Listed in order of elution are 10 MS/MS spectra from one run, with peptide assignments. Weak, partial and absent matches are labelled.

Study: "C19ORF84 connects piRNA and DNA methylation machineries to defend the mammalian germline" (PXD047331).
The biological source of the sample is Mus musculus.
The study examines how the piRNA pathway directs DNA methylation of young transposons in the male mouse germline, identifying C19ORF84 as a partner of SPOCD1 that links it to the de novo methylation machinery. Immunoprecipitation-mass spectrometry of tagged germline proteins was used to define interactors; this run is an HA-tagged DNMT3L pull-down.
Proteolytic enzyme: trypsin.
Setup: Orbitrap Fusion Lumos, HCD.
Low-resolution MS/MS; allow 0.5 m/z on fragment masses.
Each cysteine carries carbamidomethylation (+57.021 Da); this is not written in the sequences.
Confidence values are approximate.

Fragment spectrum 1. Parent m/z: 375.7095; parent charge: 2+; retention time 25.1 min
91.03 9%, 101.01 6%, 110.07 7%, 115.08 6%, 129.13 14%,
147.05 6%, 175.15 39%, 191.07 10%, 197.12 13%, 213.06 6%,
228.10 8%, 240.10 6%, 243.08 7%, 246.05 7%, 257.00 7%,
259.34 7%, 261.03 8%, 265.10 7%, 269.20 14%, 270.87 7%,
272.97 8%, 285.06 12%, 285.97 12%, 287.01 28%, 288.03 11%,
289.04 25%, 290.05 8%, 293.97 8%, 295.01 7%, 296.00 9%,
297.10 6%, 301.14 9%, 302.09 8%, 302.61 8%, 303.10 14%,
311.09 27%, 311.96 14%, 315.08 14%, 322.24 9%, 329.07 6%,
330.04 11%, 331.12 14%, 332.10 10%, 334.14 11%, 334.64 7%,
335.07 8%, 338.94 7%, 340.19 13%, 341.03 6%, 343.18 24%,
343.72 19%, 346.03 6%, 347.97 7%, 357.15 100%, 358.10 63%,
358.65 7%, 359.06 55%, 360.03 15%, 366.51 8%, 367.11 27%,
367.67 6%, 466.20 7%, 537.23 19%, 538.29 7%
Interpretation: unknown
Neutral mass: 749.404 Da

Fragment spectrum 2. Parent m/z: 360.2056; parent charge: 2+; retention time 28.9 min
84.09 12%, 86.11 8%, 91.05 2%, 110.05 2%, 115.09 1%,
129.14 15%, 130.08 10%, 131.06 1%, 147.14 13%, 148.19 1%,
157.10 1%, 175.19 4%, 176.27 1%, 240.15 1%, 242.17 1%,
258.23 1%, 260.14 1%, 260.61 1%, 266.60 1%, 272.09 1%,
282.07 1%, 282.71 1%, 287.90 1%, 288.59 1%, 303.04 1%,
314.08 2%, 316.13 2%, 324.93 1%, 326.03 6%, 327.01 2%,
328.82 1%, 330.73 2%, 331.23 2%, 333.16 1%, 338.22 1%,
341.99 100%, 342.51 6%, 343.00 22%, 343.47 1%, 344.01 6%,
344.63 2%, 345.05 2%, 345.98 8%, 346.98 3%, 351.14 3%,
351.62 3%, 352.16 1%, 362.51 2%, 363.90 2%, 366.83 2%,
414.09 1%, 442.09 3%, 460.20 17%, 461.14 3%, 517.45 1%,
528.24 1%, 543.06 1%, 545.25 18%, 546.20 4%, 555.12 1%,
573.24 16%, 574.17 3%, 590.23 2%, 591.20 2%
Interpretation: unknown
Neutral mass: 718.397 Da

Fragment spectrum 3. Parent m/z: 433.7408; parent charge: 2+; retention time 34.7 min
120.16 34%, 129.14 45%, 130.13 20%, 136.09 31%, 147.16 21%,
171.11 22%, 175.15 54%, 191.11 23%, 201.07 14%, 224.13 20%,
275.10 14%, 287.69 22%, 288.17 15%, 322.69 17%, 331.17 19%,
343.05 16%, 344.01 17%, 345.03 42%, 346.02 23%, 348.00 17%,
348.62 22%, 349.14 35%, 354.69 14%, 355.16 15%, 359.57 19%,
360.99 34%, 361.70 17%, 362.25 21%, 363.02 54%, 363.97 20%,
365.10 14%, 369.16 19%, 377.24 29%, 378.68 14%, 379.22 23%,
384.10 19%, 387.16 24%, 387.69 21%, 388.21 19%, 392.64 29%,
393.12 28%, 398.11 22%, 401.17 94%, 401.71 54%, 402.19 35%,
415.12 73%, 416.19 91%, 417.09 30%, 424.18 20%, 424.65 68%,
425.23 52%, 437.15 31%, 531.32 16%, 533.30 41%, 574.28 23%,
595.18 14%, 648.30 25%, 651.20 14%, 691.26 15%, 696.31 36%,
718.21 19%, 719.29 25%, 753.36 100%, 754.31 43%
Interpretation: none found
Neutral mass: 865.467 Da

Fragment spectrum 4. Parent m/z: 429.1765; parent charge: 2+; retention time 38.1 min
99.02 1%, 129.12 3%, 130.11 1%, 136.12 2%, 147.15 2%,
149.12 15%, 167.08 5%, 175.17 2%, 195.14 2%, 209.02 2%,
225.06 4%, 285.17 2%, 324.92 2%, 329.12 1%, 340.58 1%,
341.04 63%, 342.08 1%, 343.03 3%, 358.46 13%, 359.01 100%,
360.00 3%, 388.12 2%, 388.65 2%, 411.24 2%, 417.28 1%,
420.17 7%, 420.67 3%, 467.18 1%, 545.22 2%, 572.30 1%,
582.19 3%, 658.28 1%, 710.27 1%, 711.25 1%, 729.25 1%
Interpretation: unknown
Neutral mass: 856.338 Da

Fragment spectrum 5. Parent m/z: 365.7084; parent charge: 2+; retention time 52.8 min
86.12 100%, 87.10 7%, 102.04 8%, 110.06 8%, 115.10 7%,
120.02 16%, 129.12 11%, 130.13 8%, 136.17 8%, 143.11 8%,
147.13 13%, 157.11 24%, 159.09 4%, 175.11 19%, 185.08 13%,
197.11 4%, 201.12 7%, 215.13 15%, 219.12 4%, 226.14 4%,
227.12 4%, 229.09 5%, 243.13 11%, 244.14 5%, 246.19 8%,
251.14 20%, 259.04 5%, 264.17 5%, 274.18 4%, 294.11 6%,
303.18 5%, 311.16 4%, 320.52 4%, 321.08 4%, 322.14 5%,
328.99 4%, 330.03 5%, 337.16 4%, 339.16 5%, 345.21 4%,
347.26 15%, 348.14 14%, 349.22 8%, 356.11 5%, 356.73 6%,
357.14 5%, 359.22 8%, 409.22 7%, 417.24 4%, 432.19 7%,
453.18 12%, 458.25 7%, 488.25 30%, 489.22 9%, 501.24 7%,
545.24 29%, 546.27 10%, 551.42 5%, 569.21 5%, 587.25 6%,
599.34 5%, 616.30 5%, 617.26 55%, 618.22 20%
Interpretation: no peptide assigned
Neutral mass: 729.402 Da

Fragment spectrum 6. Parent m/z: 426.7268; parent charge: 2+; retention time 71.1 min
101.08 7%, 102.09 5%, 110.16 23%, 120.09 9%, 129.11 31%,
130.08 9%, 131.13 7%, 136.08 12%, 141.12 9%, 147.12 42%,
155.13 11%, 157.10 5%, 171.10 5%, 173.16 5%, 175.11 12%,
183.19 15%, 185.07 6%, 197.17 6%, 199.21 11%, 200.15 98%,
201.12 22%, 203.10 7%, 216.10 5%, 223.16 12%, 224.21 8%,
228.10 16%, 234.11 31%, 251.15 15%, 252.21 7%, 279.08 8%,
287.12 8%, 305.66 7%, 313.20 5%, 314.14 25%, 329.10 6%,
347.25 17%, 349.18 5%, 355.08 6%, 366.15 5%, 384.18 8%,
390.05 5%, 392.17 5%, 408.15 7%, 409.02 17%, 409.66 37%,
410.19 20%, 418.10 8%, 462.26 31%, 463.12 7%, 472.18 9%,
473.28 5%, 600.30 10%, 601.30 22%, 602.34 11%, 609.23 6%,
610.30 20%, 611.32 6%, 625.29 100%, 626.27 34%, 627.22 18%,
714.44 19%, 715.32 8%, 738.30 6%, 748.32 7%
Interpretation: NIYDISK
Confidence in the match: good, 95%
Competing matches: none in contention
Mods: none
Monoisotopic mass: 851.4389 Da
Species: Mus musculus
Neutral mass: 851.439 Da
Residues whose order the peaks leave open: none
Marked peaks:
  147.12 y(1) +K
  234.11 y(2) +S
  347.25 y(3) +I
  462.26 y(4) +D
  625.29 y(5) +Y
  313.20 y(5)^2+
  738.30 y(6) +I
  228.10 b(2) +NI
  129.11 y(1)-H2O
  216.10 y(2)-H2O
  601.30 b(5)-H2O
  200.15 a(2)
  136.08 immonium Y
  463.12 y(4) 13C
  602.34 b(5)-H2O 13C
  626.27 y(5) 13C

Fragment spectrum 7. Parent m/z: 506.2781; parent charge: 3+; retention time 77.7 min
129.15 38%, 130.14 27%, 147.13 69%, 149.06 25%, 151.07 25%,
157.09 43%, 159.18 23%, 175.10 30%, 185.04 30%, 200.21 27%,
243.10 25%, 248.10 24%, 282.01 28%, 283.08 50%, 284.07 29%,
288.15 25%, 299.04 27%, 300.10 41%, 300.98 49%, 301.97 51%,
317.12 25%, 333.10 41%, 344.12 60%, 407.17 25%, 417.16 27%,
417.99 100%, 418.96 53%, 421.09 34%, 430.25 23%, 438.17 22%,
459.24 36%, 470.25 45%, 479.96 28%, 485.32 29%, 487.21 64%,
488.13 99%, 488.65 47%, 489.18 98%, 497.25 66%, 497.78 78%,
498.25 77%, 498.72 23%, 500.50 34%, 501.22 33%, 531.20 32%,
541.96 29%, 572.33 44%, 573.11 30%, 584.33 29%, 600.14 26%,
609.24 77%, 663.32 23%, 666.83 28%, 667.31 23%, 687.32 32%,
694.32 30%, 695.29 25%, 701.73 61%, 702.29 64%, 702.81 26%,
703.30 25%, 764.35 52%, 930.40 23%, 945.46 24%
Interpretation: KSTAALEEDAQILK
Confidence in the match: good, 95%
Competing matches: none in contention
Mods: none
Monoisotopic mass: 1515.8144 Da
Neutral mass: 1515.812 Da
Residues whose order the peaks leave open: K1-T3, L6-E8, D9-A10, Q11-L13
Marked peaks:
  147.13 y(1) +K
  501.22 y(4) +QIL
  687.32 y(6) +DA
  317.12 b(3) +KST
  159.18 b(3)^2+
  459.24 b(5) +AA
  407.17 b(8)-NH3^2+ or b(8)-H2O^2+
  572.33 y(5) or b(6)
  945.46 y(8) or b(9)
  500.50 precursor-H2O^3+

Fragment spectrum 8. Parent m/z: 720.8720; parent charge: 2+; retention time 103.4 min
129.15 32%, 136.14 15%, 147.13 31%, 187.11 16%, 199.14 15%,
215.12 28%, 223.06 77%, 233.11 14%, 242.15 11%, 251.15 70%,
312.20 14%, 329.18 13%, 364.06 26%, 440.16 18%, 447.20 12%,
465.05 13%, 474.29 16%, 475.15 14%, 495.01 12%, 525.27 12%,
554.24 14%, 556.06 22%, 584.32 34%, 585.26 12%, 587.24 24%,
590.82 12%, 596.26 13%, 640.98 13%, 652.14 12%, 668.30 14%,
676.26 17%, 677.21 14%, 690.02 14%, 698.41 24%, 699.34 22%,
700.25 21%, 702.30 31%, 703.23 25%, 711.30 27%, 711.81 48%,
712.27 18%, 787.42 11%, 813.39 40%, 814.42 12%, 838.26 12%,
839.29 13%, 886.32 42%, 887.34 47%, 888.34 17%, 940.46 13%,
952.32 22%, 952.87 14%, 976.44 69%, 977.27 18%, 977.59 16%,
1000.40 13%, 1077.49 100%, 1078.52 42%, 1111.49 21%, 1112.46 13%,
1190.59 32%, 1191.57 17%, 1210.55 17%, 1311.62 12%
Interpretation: SYLTYDNPNILK
Confidence in the match: firm, 99%
Competing matches: none in contention
Mods: none
Monoisotopic mass: 1439.7296 Da
Species: Mus musculus
Neutral mass: 1439.729 Da
Residues whose order the peaks leave open: S1-Y2, P8-L11
Marked peaks:
  147.13 y(1) +K
  584.32 y(5)
  698.41 y(6) +N
  813.39 y(7) +D
  976.44 y(8) +Y
  1077.49 y(9) +T
  1190.59 y(10) +L
  251.15 b(2) +SY
  364.06 b(3) +L
  465.05 b(4) +T
  242.15 y(2)-H2O
  233.11 b(2)-H2O
  447.20 b(4)-H2O
  839.29 b(7)-H2O
  223.06 a(2)
  711.81 precursor-H2O^2+
  136.14 immonium Y
  585.26 y(5) 13C
  814.42 y(7) 13C
  977.27 y(8) 13C
  1078.52 y(9) 13C
  1191.57 y(10) 13C

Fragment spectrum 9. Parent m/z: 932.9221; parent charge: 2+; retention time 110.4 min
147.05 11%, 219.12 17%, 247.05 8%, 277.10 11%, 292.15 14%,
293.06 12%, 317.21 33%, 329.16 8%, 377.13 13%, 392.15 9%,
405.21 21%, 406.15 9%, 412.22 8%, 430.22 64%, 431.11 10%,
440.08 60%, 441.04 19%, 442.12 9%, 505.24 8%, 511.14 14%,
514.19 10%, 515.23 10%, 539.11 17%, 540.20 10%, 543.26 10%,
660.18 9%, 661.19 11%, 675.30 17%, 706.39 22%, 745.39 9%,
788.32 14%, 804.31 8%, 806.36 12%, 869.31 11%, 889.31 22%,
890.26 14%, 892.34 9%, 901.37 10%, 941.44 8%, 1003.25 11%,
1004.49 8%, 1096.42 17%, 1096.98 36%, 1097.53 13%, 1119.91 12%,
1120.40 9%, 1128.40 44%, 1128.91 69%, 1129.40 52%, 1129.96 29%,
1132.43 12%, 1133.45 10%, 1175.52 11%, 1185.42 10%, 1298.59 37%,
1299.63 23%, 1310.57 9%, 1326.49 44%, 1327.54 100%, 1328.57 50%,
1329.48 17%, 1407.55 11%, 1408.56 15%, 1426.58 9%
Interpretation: YEM(+15.99)VPNLITQHCACI
Confidence in the match: good, 90%
Competing matches: none in contention
Mods: oxidation on M3
Monoisotopic mass: 1863.8318 Da
Species: Mus musculus
Neutral mass: 1863.830 Da
Residues whose order the peaks leave open: Y1-M3, P5-I8, H11-A13, C14-I15
Marked peaks:
  292.15 y(2) +CI
  660.18 y(5) +HCA
  788.32 y(6) +Q
  889.31 y(7) +T
  1326.49 y(11)
  440.08 b(3) +YEM(+15.99)
  539.11 b(4) +V
  505.24 y(4)-H2O
  1407.55 y(12)-H2O
  1408.56 y(12)-NH3
  412.22 a(3)
  511.14 a(4)
  441.04 b(3) 13C
  890.26 y(7) 13C

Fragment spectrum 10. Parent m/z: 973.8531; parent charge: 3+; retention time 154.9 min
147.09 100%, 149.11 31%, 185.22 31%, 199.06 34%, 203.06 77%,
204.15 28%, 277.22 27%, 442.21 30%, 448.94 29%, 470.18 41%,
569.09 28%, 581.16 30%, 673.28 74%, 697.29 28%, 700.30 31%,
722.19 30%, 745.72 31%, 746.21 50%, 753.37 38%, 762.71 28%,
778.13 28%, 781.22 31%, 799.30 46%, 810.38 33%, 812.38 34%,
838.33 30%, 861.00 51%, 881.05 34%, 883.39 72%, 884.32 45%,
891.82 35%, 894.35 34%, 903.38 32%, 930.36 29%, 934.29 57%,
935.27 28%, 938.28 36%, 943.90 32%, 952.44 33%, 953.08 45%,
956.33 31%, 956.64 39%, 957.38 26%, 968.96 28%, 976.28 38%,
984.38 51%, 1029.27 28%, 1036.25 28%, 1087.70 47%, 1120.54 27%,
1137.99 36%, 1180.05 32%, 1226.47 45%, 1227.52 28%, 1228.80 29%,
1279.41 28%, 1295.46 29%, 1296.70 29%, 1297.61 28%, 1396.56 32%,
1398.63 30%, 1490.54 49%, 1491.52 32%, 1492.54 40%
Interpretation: APEATVTLPLFVGNIAVNQTPLSPCPGR
Confidence in the match: good, 90%
Competing matches: none in contention
Mods: only the fixed ones
Monoisotopic mass: 2918.5324 Da
Species: Mus musculus
Neutral mass: 2918.537 Da
Residues whose order the peaks leave open: A1-T5, V6-G13, N14-I15, A16-V17, N18-Q19, P21-L22, S23-R28
Marked peaks:
  673.28 y(6)
  883.39 y(8) +PL
  984.38 y(9) +T
  1226.47 y(11) +NQ
  1396.56 y(13) +AV
  812.38 y(15)^2+ +NI
  470.18 b(5)
  1296.70 b(13)
  762.71 b(15)^2+ +NI
  968.96 b(19)^2+
  753.37 b(15)-H2O^2+
  838.33 b(17)-H2O^2+
  442.21 y(8)^2+ or a(5)
  697.29 b(14)-H2O^2+ or b(14)-NH3^2+
  884.32 y(8) 13C
  1227.52 y(11) 13C
  1297.61 b(13) 13C